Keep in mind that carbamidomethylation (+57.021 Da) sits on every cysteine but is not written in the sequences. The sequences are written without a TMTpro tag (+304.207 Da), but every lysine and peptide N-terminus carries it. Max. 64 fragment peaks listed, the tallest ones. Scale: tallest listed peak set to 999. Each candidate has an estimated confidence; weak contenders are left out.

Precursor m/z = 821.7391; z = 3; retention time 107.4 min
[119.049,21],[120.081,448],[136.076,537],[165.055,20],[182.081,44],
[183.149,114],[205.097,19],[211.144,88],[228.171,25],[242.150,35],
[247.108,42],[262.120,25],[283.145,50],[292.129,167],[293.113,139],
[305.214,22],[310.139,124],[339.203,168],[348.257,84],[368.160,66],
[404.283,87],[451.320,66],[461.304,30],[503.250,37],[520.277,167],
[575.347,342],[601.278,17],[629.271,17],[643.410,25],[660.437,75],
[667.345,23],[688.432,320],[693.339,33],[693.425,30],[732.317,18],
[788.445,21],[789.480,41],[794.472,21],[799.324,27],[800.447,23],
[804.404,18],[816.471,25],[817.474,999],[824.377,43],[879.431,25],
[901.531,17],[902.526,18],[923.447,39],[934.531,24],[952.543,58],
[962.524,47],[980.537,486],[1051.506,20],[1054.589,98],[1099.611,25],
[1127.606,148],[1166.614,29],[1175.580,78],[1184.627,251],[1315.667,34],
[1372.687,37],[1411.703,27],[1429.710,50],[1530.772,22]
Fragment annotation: 120.08 is imm. F; 136.08 is imm. Y; 182.08 is y1; 183.15 is internal PL-CO; 205.10 is internal FG; 211.14 is internal PL; 242.15 is internal LQ; 262.12 is internal GGF; 292.13 is y2-H2O; 293.11 is y2-NH3; 305.21 is intact tag; 310.14 is y2; 339.20 is internal PLQ; 368.16 is internal YFG; 404.28 is b1; 461.30 is b2; 503.25 is y4-NH3; 520.28 is y4; 575.35 is b3; 660.44 is a4; 667.35 is y5; 688.43 is b4; 789.48 is a5; 800.45 is b5-NH3; 817.47 is b5; 952.54 is a6; 962.52 is b6-H2O; 980.54 is b6; 1099.61 is a7; 1127.61 is b7; 1166.61 is b8-H2O; 1184.63 is b8; 1315.67 is b9; 1372.69 is b10; 1411.70 is b11-H2O; 1429.71 is b11
ID: VGNIEYFGMGGFYGFPLQY [near certain]
Modified residues: only the fixed ones | Monoisotopic mass: 2462.1941 Da | Precursor error: +0.5 ppm | Explained intensity: 85% | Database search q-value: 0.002 | Organism: Rattus norvegicus | Residues the ladder does not order: F12-G14, P16-L17

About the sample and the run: Sample origin: Rattus norvegicus. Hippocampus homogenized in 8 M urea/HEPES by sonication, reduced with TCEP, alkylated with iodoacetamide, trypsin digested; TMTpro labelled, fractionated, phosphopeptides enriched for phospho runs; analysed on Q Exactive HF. Sample conditions: material: hippocampus; time: young adult (8 weeks old at start); tmt mix: ethanol gavage and water gavage rats; fraction: 15. The protease used was trypsin. Instrument: Q Exactive HF.